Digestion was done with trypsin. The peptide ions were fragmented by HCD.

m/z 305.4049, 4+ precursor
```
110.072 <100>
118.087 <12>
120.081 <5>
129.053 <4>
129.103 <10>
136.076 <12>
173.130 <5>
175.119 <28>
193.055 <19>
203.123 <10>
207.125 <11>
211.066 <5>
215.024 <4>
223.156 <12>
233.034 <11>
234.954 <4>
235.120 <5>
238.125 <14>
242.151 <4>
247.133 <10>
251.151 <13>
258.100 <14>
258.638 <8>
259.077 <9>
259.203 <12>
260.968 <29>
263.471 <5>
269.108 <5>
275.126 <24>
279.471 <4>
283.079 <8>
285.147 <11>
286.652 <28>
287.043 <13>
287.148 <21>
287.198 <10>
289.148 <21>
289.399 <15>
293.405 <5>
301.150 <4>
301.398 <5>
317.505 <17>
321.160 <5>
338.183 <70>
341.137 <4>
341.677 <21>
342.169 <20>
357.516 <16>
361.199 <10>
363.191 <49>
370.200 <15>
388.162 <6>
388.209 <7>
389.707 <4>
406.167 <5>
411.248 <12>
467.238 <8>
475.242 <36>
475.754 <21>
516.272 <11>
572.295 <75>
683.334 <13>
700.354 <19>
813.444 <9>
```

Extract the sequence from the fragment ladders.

Precursor: m/z 305.4049; charge: 4+; neutral mass: 1217.590 Da.

y series, reading in from the C-terminus, initial value water plus a proton (19.018):
y1 175.119: +156.101 = R
y2 338.183: +163.064 = Y
y3 475.242: +137.059 = H
y4 572.295: +97.053 = P
y5 700.354: +128.059 = Q
y6 813.444: +113.090 = L/I
Between the last y ion and the whole peptide (MH+): 405.15 = an unresolved gap

Stepping through the b ions from the N-terminus, beginning from a proton (1.007):
b2 269.108: +268.101 = a mass that would fit H + M
b3 406.167: +137.059 = H

These steps get as far as [268.101]HLQPHYR, leaving the gaps open. Each L may be isoleucine.

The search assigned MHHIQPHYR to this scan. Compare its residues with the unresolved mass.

- MH: calculated 268.099, observed 268.101
Calculated mass 1217.588 Da; observed 1217.590 Da.

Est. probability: 99%
Assigned peaks:
ion	m/z
Imm-H	110.072
y4	572.295
y2	338.183
y8^3	363.191
y3	475.242
y4^2	286.652
y1	175.119
internal-HH	275.126
y7^2	475.754
y5-NH3^2	342.169
y5	700.354
y7^3	317.505
y3^2	238.125
internal-HI	251.151
y5-NH3	683.334
Imm-Y	136.076
internal-HI-CO	223.156
internal-HHIQ	516.272
internal-PH-CO	207.125
internal-HH-CO	247.133
y6	813.444
y7-NH3^2	467.238
internal-HHI	388.209
b3	406.167
prec-NH3^4 M+1	301.398
b2	269.108
y2-NH3	321.160
internal-PH	235.120
internal-IQ	242.151
prec-NH3^4	301.150